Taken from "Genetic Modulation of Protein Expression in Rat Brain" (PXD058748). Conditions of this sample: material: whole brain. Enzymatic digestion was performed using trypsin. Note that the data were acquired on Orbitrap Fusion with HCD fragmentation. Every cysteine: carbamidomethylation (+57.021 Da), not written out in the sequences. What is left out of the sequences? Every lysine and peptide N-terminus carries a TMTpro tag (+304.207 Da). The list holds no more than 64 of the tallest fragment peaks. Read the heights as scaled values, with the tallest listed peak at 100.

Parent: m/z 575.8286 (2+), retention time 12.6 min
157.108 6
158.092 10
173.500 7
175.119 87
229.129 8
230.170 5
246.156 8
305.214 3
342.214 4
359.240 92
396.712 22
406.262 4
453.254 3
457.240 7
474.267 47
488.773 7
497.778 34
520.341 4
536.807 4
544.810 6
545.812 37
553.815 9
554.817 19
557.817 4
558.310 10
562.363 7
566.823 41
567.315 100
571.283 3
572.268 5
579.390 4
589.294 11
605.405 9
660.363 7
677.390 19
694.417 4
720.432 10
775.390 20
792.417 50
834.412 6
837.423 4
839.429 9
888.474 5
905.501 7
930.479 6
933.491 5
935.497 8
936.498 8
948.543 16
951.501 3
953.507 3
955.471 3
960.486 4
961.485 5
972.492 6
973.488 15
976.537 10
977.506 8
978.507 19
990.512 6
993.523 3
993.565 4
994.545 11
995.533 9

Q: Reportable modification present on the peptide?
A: The answer is no.

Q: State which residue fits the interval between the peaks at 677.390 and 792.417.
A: That is a gap of 115.027, so it matches aspartate (D) (residue mass 115.027).

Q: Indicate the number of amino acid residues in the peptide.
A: Residue count: 7.

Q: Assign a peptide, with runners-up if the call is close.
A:
#1 TRDDLAR	near certain, 99%

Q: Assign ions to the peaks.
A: 157.108 = y1-H2O, 158.092 = y1-NH3, 175.119 = y1, 229.129 = y2-NH3, 246.156 = y2, 305.214 = whole tag, 342.214 = y3-NH3, 359.240 = y3, 396.712 = b4 2+, 406.262 = b1, 453.254 = b5 2+, 457.240 = y4-NH3, 474.267 = y4, 488.773 = b6 2+, 562.363 = b2, 566.823 = parent-H2O 2+, 567.315 = parent-NH3 2+, 571.283 = y5-H2O, 572.268 = y5-NH3, 589.294 = y5, 660.363 = b3-NH3, 677.390 = b3, 775.390 = b4-NH3, 792.417 = b4, 888.474 = b5-NH3, 905.501 = b5, 948.543 = a6, 976.537 = b6

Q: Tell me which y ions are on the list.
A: y1, y2, y3, y4 and y5.

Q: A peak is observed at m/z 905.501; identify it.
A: The ion b5 accounts for m/z 905.501: the first 5 residues (TRDDL), charge 1+.

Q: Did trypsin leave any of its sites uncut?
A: Yes, 1; the enzyme did not cut after R2.

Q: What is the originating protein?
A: Glutathione S-transferase alpha-3 (Gsta3, P04904), residues 37 to 43 (shared; other genes: 1).